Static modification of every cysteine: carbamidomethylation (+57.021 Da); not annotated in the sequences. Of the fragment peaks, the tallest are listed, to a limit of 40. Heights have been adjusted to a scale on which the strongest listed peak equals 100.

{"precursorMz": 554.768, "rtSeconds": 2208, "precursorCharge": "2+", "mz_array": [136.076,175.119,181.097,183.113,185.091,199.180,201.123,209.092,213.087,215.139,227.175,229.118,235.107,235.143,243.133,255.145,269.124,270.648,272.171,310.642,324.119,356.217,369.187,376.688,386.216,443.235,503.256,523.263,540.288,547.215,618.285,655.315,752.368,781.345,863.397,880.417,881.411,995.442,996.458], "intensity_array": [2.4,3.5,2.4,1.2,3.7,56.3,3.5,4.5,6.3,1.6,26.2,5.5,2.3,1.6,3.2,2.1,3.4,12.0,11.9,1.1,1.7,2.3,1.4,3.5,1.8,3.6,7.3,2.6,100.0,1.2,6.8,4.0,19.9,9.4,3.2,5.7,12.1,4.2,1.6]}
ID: LDVYDAQER
Assignment confidence: 0.90
Elemental formula: C47H73N13O18; Calculated monoisotopic mass: 1107.5197 Da; Intensity explained: 15%; Backbone bonds with an ion: 6 of 8; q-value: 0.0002; From protein: 2-ketoacid reductase (ycdW, Q1LS72); Position in protein: 115-123; Organism: Cupriavidus metallidurans; Observed mass: 1107.521 Da; Residues whose order the peaks leave open: A6-E8
Annotation: [(136.076, "Imm-Y"), (175.119, "y1"), (201.123, "a2"), (229.118, "b2"), (503.256, "y4"), (618.285, "y5"), (781.345, "y6"), (863.397, "y7-NH3"), (880.417, "y7"), (995.442, "y8")]
Another precursor seems to contribute: LIEPDPGNPR (2+, m/z 554.29): b2 227.175, y2 272.171, b3 356.217, y3 386.216, y4 443.235, y5 540.288, y6 655.315, y7 752.368, y8 881.411

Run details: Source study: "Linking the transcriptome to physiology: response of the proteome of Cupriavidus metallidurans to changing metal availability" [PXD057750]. Sample: Cupriavidus metallidurans CH34. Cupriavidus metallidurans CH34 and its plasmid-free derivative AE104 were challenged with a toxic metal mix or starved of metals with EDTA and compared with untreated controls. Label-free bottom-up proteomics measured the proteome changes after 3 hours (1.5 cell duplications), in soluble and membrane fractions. Sample conditions: medium: Tris-buffered mineral salt medium with sodium gluconate. For digestion, trypsin was used. The mass spectrometer used was Orbitrap Exploris 480, with HCD as the fragmentation method.